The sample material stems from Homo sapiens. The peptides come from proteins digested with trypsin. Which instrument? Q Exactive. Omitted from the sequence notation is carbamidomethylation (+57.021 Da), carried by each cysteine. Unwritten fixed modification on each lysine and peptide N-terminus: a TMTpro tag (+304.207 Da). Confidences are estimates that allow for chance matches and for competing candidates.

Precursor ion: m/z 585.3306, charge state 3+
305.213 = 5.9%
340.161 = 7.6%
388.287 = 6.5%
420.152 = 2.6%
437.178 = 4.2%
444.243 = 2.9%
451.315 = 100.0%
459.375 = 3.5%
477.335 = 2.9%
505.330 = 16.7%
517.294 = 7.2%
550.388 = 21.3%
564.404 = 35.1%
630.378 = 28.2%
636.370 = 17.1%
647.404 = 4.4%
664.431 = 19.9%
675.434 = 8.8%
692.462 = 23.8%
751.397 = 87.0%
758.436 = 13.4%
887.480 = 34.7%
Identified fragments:
451.32 y1 +K
550.39 y2 +V
664.43 y3 +N
505.33 b2 +SI
636.37 b3 +M
751.40 b4 +D
647.40 y3-NH3
477.34 a2
340.16 int(PNQ)
305.21 cleaved tag
Peptide call: SIMDPNQNVK
Match probability: 99%
Mass error: +0.6 ppm
Cleavages seen: 6 of 9
Protein's organism: Homo sapiens
Observed mass: 1752.970 Da
Residues whose order the peaks leave open: S1-I2, P5-Q7